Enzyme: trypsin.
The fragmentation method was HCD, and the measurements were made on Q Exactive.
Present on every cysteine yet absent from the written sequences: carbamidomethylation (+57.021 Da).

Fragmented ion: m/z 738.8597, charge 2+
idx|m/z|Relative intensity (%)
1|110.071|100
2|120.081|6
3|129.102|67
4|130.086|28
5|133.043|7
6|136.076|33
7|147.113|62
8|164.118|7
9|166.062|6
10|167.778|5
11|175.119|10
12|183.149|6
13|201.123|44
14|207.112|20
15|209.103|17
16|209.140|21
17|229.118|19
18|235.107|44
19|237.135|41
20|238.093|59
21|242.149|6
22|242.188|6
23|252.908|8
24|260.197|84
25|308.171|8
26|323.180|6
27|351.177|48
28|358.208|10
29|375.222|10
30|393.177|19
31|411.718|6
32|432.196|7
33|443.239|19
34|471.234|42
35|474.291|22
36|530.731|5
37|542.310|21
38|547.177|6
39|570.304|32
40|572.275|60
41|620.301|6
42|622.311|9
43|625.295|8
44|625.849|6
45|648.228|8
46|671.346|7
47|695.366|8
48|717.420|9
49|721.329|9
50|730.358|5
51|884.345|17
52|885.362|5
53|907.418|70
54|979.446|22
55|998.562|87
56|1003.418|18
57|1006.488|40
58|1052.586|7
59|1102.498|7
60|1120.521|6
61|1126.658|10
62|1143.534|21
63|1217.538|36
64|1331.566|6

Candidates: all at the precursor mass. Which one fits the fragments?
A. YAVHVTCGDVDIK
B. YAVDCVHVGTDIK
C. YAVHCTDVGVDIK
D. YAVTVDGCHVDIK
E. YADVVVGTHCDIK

The answer is YAVHVTCGDVDIK, option A. Match counts for b and y ions: 15 for A, 8 for B, 12 for C, 10 for D and 6 for E.

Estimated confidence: near certain
Marked peaks:
y1	147.113
y2	260.197
y3	375.222
y4	474.291
y8	907.418
y9	1006.488
y10	1143.534
y10(2+)	572.275
b2	235.107
b4	471.234
b5	570.304
b6	671.346
b9	1003.418
b10	1102.498
b11	1217.538
y1-H2O	129.102
y1-NH3	130.086
a2	207.112
a4	443.239
a5	542.310
internal VT	201.123
internal VH-CO	209.140
internal DI	229.118
internal VH	237.135
internal AVH	308.171
imm(H)	110.071
imm(C(cam))	133.043
imm(Y)	136.076